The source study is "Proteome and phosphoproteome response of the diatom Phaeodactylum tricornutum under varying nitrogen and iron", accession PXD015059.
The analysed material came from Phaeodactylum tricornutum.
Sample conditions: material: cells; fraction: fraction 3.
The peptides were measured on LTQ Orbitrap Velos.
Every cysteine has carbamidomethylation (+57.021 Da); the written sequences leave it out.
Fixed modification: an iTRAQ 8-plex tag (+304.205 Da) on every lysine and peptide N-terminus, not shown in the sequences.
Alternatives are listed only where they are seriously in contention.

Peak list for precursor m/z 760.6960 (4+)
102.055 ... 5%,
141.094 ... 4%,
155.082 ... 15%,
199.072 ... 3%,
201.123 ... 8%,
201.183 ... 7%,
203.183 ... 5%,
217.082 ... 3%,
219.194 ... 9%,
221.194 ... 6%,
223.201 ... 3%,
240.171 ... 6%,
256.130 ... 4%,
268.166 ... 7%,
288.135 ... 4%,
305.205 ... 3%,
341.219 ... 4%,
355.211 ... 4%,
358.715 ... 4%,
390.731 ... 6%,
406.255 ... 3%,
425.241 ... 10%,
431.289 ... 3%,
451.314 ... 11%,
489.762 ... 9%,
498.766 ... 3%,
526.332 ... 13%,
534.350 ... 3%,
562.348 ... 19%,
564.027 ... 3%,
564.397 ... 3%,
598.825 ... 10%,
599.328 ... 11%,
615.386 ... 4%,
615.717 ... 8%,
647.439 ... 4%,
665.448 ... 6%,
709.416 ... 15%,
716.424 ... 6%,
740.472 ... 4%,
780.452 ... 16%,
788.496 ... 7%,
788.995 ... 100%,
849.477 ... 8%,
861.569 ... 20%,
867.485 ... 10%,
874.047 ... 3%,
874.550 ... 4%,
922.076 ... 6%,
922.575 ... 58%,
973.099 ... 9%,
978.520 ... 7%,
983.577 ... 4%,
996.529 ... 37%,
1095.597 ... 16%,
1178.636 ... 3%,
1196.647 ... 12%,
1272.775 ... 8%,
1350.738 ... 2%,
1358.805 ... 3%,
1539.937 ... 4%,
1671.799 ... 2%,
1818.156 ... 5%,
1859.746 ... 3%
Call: TGVFASEVTPGIPGEKPVTIK
Assignment confidence: 99%
PTMs: only the fixed ones
Elemental formula: C118[13C]21H231N32[15N]3O39
Theoretical neutral mass: 3038.7784 Da
Precursor error: -7.7 ppm
Matched intensity: 75%
Bonds covered: 17 of 20
Neutral mass: 3038.755 Da
Annotation: [(102.055, "immonium E"), (155.082, "int PG"), (199.072, "int SE-H2O"), (201.123, "int VT"), (217.082, "int SE"), (256.130, "int TPG"), (268.166, "int PGI"), (406.255, "b1+"), (431.289, "y5++"), (451.314, "y1+"), (526.332, "y9+++"), (534.350, "a3+"), (562.348, "b3+"), (564.027, "y10+++"), (564.397, "y2+"), (615.386, "y12+++"), (615.717, "y12+++ isotope"), (647.439, "y6++"), (665.448, "y3+"), (709.416, "b4+"), (716.424, "int PGEK"), (740.472, "y8++"), (780.452, "b5+"), (788.995, "y9++"), (849.477, "b6-H2O+"), (861.569, "y5+"), (867.485, "b6+"), (874.047, "y11++"), (874.550, "y11++ isotope"), (922.575, "y12++"), (973.099, "y13++"), (978.520, "b7-H2O+"), (996.529, "b7+"), (1095.597, "b8+"), (1178.636, "b9-H2O+"), (1196.647, "b9+")]